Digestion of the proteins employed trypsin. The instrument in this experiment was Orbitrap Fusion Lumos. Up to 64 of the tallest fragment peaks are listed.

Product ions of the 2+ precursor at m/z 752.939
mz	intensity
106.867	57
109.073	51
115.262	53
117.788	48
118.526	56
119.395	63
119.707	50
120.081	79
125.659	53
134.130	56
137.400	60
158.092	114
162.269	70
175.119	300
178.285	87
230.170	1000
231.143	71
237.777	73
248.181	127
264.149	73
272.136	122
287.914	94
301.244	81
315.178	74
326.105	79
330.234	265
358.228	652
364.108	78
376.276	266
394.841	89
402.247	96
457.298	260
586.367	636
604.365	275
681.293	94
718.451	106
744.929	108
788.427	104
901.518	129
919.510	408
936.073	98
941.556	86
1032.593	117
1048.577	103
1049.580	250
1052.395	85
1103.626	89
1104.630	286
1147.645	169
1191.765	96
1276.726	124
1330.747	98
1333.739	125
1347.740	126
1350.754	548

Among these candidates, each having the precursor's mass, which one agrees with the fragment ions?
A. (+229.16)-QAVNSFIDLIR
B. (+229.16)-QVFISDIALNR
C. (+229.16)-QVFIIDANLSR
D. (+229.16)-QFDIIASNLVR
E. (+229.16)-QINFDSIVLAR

B, namely (+229.16)-QVFISDIALNR. Count of matched b and y ions: 4 for A, 14 for B, 9 for C, 4 for D and 4 for E.

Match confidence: almost certain, 99%
Labelled peaks: y1+ +R (175.119) | y3+ +LN (402.247) | y5+ +IA (586.367) | y7+ +SD (788.427) | y8+ +I (901.518) | y9+ +F (1048.577) | y10+ +V (1147.645) | b1+ +(+229.16)-Q (358.228) | b2+ +V (457.298) | b3+ +F (604.365) | b6+ +ISD (919.510) | b7+ +I (1032.593) | b8+ +A (1103.626) | b10+ +LN (1330.747) | y1-NH3+ (158.092) | y2-NH3+ (272.136) | a1+ (330.234) | F immonium (120.081) | tag ion (230.170)